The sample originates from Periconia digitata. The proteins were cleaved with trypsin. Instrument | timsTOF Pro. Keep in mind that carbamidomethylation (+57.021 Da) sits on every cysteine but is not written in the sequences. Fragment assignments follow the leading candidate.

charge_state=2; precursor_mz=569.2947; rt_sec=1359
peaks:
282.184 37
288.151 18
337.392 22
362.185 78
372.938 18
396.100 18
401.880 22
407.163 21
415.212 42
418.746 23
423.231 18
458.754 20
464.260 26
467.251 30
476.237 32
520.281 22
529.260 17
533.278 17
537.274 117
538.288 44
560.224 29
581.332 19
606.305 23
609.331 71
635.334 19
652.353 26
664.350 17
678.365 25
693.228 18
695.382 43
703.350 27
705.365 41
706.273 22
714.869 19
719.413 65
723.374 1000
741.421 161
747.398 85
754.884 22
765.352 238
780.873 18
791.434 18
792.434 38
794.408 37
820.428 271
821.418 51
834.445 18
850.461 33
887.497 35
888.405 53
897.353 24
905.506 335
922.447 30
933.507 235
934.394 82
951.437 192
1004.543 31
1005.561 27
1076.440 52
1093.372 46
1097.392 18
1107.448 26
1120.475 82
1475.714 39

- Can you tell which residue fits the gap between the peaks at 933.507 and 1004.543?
  Subtraction gives 71.036, which matches the residue mass of alanine (A) (71.037).

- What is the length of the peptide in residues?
  It has 11 residues.

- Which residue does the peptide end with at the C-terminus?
  Aspartate (D)

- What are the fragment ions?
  [(723.374, "b7"), (905.506, "a9"), (820.428, "b8"), (933.507, "b9"), (362.185, "b7 2+"), (609.331, "b6"), (538.288, "b5"), (695.382, "a7"), (415.212, "y4"), (705.365, "b7-H2O"), (792.434, "a8"), (476.237, "y9 2+"), (1004.543, "b10"), (467.251, "y9-H2O 2+"), (520.281, "b5-H2O"), (458.754, "b9-NH3 2+"), (581.332, "a6"), (423.231, "int. TIHA"), (288.151, "b3"), (529.260, "y5")]

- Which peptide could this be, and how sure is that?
  * SVTIHANPLAD (prob. 99%)

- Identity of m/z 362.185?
  m/z 362.185 corresponds to b7 2+, i.e. the first 7 residues (SVTIHAN), charge 2+.

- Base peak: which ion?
  You are looking at b7 at m/z 723.374, which corresponds to the first 7 residues (SVTIHAN), charge 1+.